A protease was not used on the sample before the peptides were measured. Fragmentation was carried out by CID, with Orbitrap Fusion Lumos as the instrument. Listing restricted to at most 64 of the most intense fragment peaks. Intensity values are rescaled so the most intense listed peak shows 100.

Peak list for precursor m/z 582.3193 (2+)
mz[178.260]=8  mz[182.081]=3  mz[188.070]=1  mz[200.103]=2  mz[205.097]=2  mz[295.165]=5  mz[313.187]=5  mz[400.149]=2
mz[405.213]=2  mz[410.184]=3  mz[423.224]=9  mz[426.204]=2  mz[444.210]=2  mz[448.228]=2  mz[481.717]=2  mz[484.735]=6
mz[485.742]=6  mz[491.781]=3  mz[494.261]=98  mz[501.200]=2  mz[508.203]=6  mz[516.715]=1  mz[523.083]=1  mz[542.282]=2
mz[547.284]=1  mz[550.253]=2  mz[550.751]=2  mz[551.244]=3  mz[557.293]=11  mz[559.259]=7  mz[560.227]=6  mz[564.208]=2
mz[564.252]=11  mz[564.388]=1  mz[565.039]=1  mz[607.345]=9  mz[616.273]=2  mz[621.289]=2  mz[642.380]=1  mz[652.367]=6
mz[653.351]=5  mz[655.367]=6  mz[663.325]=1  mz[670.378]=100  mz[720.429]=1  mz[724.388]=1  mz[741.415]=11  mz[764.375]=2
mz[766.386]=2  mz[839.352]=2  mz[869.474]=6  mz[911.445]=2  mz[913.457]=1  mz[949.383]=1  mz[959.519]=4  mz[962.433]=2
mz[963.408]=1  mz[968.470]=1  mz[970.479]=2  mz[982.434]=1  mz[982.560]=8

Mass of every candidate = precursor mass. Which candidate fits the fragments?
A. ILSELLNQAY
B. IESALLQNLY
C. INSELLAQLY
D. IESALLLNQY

The peptide is INSELLAQLY (C). Matching b and y ions: 2 for A, 4 for B, 12 for C and 2 for D.

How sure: secure, 99%
Ions assigned:
182.081 → y1
200.103 → internal AQ
295.165 → y2
313.187 → internal LAQ
405.213 → y3-18
423.224 → y3
444.210 → b4
494.261 → y4
557.293 → b5
607.345 → y5
642.380 → a6
652.367 → b6-18
653.351 → b6-17
670.378 → b6
720.429 → y6
724.388 → b7-17
741.415 → b7
869.474 → b8
982.560 → b9